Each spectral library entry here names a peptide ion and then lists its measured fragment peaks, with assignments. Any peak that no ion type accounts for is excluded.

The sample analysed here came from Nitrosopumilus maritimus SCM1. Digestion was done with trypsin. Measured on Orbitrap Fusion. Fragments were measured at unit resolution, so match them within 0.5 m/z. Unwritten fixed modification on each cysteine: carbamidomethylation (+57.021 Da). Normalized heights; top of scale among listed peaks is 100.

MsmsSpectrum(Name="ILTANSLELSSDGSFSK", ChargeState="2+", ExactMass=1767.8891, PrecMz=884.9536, ms2=[(147.11, 21, "y1"), (199.13, 77, "a2"), (216.18, 25, "y2-H2O"), (227.14, 100, "b2"), (234.11, 25, "y2"), (328.19, 23, "b3"), (381.26, 40, "y3"), (468.32, 25, "y4"), (525.32, 64, "y5"), (582.42, 24, "b6-H2O"), (600.33, 23, "b6"), (640.36, 22, "y6"), (727.41, 44, "y7"), (814.42, 79, "y8"), (927.45, 82, "y9"), (1038.54, 24, "y10-H2O"), (1056.52, 82, "y10"), (1057.50, 32, "y10 M+1"), (1169.63, 72, "y11"), (1170.59, 45, "y11 M+1"), (1256.68, 68, "y12"), (1257.74, 28, "y12 M+1"), (1370.67, 46, "y13"), (1441.76, 40, "y14"), (1542.80, 49, "y15")])
Probability: 99%

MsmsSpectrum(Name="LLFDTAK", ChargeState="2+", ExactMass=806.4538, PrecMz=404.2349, ms2=[(120.13, 20, "imm(F)"), (129.11, 23, "y1-H2O"), (147.14, 21, "y1"), (199.20, 86, "a2"), (218.17, 20, "y2"), (227.21, 16, "b2"), (301.21, 4, "y3-H2O"), (319.24, 40, "y3"), (346.18, 14, "a3"), (416.24, 5, "y4-H2O"), (417.26, 10, "y4-NH3"), (434.24, 18, "y4"), (563.32, 7, "y5-H2O"), (581.37, 100, "y5"), (582.33, 26, "y5 M+1"), (694.46, 37, "y6"), (695.42, 15, "y6 M+1")])
Probability: 99%

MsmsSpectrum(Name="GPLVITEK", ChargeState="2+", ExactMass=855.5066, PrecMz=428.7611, ms2=[(127.15, 85, "a2"), (129.15, 25, "y1-H2O"), (147.14, 25, "y1"), (155.10, 100, "b2"), (240.15, 19, "a3"), (258.20, 21, "y2-H2O"), (268.18, 37, "b3"), (276.21, 23, "y2"), (339.29, 15, "a4"), (367.30, 7, "b4"), (377.28, 64, "y3"), (378.24, 9, "y3 M+1"), (400.33, 17, "y7++"), (472.32, 8, "y4-H2O"), (490.37, 60, "y4"), (491.33, 18, "y4 M+1"), (571.36, 6, "y5-H2O"), (589.38, 82, "y5"), (684.41, 7, "y6-H2O"), (702.51, 64, "y6"), (703.49, 28, "y6 M+1")])
Probability: 99%

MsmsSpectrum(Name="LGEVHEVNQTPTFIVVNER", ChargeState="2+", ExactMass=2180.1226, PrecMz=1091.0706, ms2=[(175.15, 15, "y1"), (300.14, 10, "b3"), (399.25, 7, "b4"), (418.24, 21, "y3"), (500.31, 8, "y4-NH3"), (508.34, 25, "a5"), (517.38, 17, "y4"), (536.34, 36, "b5"), (616.42, 25, "y5"), (637.39, 16, "a6"), (665.42, 71, "b6"), (666.36, 10, "b6 M+1"), (729.50, 15, "y6"), (736.43, 16, "a7"), (764.50, 42, "b7"), (765.57, 12, "b7 M+1"), (861.43, 7, "b8-NH3"), (876.50, 9, "y7"), (878.52, 23, "b8"), (892.03, 63, "y15++"), (941.54, 13, "y16++"), (1006.58, 28, "b9"), (1007.56, 9, "b9 M+1"), (1074.66, 100, "y9"), (1075.61, 27, "y9 M+1"), (1082.11, 21, "precursor-H2O++"), (1107.61, 38, "b10"), (1108.59, 15, "b10 M+1"), (1175.74, 53, "y10"), (1176.70, 21, "y10 M+1"), (1303.79, 34, "y11"), (1304.74, 11, "y11 M+1"), (1400.79, 10, "y12-NH3"), (1417.82, 99, "y12"), (1418.82, 35, "y12 M+1"), (1452.70, 7, "b13"), (1499.82, 8, "y13-NH3"), (1516.89, 57, "y13"), (1517.86, 23, "y13 M+1"), (1565.94, 10, "b14"), (1645.93, 42, "y14"), (1664.96, 9, "b15"), (1665.88, 8, "b15 M+1"), (1764.01, 8, "b16"), (1782.90, 10, "y15")])
Probability: 99%